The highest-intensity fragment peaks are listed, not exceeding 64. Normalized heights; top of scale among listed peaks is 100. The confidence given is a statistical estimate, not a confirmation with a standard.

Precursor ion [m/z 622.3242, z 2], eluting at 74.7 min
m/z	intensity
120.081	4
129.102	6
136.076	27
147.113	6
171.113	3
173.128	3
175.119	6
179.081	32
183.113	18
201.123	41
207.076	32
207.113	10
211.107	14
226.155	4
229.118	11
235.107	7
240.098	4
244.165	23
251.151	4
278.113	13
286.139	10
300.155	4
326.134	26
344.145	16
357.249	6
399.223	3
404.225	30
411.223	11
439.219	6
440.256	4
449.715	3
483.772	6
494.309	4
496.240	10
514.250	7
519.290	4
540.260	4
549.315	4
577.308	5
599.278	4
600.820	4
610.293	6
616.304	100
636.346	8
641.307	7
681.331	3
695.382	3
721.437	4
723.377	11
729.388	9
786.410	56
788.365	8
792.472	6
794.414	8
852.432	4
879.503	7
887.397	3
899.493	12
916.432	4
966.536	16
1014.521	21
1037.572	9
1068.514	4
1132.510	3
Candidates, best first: {"[Carbamyl]-YASSANLHLPK": 0.80}
Fragment matches: y1-H2O at 129.102, immonium Y at 136.076, y1 at 147.113, a1 at 179.081, b1 at 207.076, y2-H2O at 226.155, y2 at 244.165, b2 at 278.113, y3 at 357.249, y8 2+ at 440.256, y9 2+ at 483.772, y4 at 494.309, y10 2+ at 519.290, y6 at 721.437, y7 at 792.472, y8 at 879.503, b8 at 887.397, y9 at 966.536, y10 at 1037.572

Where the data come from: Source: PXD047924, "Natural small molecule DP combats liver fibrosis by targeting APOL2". This one is from Homo sapiens. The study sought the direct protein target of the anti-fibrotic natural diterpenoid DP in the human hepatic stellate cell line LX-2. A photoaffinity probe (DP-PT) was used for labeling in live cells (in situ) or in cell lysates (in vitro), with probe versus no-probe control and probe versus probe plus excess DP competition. Conditions of this sample: strain: LX-2; material: hepatic stellate cells (live-cell labeling); comparison: 20 µM DP-PT probe versus 20 µM DP-PT probe plus 100 µM DP. Proteins were cut into peptides with trypsin. Mass spectrometer Q Exactive, fragmentation HCD.